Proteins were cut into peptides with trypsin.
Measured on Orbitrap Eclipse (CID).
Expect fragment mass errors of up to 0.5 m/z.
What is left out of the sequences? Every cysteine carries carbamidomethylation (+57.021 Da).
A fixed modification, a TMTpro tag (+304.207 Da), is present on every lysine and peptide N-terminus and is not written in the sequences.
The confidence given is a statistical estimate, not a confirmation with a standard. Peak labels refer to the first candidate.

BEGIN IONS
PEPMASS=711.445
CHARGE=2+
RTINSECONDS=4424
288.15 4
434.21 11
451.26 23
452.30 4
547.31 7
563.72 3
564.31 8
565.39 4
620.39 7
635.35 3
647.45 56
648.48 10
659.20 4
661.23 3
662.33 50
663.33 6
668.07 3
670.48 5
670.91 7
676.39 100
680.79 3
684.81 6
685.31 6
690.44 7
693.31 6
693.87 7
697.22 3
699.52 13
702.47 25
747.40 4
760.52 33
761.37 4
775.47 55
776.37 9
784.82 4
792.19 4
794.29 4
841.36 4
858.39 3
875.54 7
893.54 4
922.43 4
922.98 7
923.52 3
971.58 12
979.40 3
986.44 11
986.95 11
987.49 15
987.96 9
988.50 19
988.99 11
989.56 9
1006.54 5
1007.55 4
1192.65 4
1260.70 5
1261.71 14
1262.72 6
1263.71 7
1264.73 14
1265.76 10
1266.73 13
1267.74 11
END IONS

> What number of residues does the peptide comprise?
Residues: 7.

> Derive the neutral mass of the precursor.
It comes to 1420.875 Da, via (m/z − 1.00728) × 2.

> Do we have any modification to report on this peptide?
No modifications to list.

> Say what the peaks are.
y3 at 647.45 | b4 at 775.47 | b3 at 662.33 | y4 at 760.52 | p-H2O^2+ at 702.47 | y1 at 451.26 | y6 at 988.50 | b6 at 971.58 | b1 at 434.21 | y3 isotope at 648.48 | b4 isotope at 776.37 | y5 at 875.54 | b2 at 547.31 | b3 isotope at 663.33 | y4 isotope at 761.37 | y1 isotope at 452.30

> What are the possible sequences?
ELDIPVK (confidence 98%)